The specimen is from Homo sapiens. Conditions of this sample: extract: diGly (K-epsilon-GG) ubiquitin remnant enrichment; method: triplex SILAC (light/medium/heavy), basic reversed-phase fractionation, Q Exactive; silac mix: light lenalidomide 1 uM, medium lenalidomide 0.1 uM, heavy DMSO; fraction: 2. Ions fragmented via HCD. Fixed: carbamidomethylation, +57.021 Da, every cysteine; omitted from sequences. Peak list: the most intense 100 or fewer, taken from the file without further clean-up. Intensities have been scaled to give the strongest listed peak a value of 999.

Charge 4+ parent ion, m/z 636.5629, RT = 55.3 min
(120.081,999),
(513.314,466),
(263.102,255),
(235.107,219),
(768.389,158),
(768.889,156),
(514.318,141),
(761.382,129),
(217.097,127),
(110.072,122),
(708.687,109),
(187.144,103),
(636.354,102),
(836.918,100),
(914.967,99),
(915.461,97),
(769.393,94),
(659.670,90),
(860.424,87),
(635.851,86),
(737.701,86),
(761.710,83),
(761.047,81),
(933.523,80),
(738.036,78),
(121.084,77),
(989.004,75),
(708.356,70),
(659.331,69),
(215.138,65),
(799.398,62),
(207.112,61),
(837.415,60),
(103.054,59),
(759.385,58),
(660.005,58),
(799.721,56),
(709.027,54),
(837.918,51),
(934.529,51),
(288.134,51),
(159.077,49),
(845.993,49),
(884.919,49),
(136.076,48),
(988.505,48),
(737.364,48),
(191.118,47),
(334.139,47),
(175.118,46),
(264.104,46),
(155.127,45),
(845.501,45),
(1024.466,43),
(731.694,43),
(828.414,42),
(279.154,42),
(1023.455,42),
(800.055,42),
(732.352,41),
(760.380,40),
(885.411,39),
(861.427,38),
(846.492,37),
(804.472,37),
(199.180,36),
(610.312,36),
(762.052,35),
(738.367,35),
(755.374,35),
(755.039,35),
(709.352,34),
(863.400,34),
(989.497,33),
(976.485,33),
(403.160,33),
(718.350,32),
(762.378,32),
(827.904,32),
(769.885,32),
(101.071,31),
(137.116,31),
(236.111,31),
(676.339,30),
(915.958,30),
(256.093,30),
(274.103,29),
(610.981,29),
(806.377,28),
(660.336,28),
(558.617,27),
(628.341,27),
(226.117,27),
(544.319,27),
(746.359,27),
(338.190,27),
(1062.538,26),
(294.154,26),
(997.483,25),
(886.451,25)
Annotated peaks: y13^2 (768.39), y14^2 +H (836.92), y15^2 +V (886.45), y16^2 +G (914.97), y16^3 (610.31), y17^2 +F (988.51), y17^3 (659.33), y18^3 +F (708.36), y19^3 +S (737.36), y20^3 +A (761.05), y21^3 +D (799.40), b2 +FD (263.10), b3 +A (334.14), y13-H2O^2 (759.39), y14-H2O^2 (827.90), y14-NH3^2 (828.41), b4-H2O (403.16), a2 (235.11), int PQ (226.12), int GVH (294.15), immonium H (110.07), immonium F (120.08), immonium F isotope (121.08), a2 isotope (236.11), b2 isotope (264.10), y17^3 isotope (659.67), y17^3 2nd isotope (660.01), y17^3 3rd isotope (660.34), y18^3 isotope (708.69), y18^3 2nd isotope (709.03), y19^3 isotope (737.70), y19^3 2nd isotope (738.04), y19^3 3rd isotope (738.37), y20^3 isotope (761.38), y20^3 2nd isotope (761.71), y13^2 isotope (768.89), y13^2 2nd isotope (769.39), y14^2 isotope (837.42), y14^2 2nd isotope (837.92), y17^2 isotope (989.00), y17^2 2nd isotope (989.50)
Ranking:
1) FDASFFGVHPKQ[Deamidated]AHTMDPQLRL, 75%
2) FDASFFGVHPKQAHTMDPQ[Deamidated]LRL, 15%
The site of the modification is ambiguous.
Source protein: Fatty acid synthase (FASN, P49327)